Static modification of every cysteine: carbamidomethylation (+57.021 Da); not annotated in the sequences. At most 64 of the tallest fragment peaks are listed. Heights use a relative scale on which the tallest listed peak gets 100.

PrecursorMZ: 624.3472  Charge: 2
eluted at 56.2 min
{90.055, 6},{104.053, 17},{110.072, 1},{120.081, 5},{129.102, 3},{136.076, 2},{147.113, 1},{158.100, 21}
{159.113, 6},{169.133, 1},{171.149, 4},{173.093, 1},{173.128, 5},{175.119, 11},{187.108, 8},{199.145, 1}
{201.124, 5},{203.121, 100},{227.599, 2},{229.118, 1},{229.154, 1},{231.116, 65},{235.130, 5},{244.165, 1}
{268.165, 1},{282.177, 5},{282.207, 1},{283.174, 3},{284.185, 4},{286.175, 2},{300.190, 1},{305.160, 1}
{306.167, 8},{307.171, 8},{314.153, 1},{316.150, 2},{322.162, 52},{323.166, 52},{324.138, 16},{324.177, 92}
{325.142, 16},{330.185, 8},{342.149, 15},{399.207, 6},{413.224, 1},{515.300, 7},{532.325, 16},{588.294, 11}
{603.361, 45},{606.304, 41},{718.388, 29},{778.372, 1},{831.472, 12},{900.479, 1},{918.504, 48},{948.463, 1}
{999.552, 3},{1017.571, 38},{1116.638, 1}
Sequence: MVVSLDAPLFR [very strong]
Modifications: none
Elemental formula: C57H94N14O15S
Cleavages seen: 8 of 10
From protein: 3-dehydroquinate synthase (MXAN_3521, Q1D6K8)
Location: 151-161
Species: Myxococcus xanthus
Neutral mass: 1246.680 Da
Residues the ladder does not order: P8-F10
Ions assigned:
175.119 y1
532.325 y4
603.361 y5
718.388 y6
831.472 y7
918.504 y8
1017.571 y9
1116.638 y10
231.116 b2
330.185 b3
305.160 y2-NH3
515.300 y4-NH3
399.207 b4-H2O
203.121 a2
159.113 internal VS-CO
171.149 internal VV-CO
173.128 internal SL-CO
187.108 internal VS
199.145 internal VV
201.124 internal SL
229.118 internal LD
268.165 internal VVS-H2O
286.175 internal VVS
300.190 internal VSL
316.150 internal SLD
104.053 immonium M
120.081 immonium F

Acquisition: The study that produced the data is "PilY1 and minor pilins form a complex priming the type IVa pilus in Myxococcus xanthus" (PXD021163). The sample was prepared from Myxococcus xanthus DK 1622. Experimental condition: strain: DK1622 derivative. The proteins had been digested by trypsin. Instrument for these spectra: Q Exactive.